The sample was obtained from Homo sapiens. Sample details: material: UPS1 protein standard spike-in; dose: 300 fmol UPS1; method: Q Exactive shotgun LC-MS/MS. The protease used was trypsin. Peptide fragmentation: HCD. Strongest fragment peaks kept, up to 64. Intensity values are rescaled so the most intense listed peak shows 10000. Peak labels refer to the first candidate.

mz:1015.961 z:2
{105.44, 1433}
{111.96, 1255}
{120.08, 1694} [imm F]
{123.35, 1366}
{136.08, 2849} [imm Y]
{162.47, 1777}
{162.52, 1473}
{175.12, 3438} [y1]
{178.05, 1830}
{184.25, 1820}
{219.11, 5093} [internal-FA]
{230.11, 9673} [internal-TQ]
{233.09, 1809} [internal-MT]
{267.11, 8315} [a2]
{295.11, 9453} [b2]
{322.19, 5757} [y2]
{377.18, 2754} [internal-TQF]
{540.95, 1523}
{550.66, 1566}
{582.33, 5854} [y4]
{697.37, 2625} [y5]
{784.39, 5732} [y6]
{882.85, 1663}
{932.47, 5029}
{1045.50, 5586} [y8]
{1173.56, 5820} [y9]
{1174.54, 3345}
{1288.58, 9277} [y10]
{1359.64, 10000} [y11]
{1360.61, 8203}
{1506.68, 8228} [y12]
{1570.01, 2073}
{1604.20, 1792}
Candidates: {"YMTQFADQNFSDFLFR with an M+1 precursor": "strong"}
Modifications: none; Theoretical neutral mass: 2028.9040 Da; Intensity explained: 74%; Source protein: Nuclear pore complex protein Nup133 (NUP133, Q8WUM0); Protein positions: 888-903; Organism: Homo sapiens; Precursor neutral mass: 2029.907 Da (M+1 peak)